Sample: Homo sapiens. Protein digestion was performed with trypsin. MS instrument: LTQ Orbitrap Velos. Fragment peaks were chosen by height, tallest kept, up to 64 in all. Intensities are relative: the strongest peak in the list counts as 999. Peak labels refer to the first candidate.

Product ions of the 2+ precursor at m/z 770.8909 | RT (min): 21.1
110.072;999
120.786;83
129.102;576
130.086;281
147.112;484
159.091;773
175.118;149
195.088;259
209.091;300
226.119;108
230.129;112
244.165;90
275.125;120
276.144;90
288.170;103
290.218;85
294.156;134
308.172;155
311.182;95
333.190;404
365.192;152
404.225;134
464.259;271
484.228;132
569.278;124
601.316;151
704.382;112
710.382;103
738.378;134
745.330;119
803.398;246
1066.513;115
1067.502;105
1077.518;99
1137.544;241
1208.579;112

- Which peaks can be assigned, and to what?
  110.072 (imm H); 129.102 (y1-18); 130.086 (y1-17); 147.112 (y1); 159.091 (imm W); 195.088 (int. GH); 275.125 (int. HH); 294.156 (int. HGV); 308.172 (b3); 333.190 (y2); 365.192 (b4); 404.225 (y3); 464.259 (b5); 569.278 (b11^2+); 601.316 (b6); 710.382 (a7); 738.378 (b7); 803.398 (y7); 1077.518 (y9); 1137.544 (b11); 1208.579 (b12)

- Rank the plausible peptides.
  LGHGVHHGVNEAWK
Estimated confidence: almost certain

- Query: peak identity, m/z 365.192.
  The signal at m/z 365.192 corresponds to b4, namely the first 4 residues (LGHG), charge 1+.

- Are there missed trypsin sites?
  No site was missed.

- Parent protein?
  Suprabasin (SBSN, Q6UWP8), residues 368 to 381.

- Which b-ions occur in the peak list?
  b3, b4, b5, b6, b7, b11 and b12.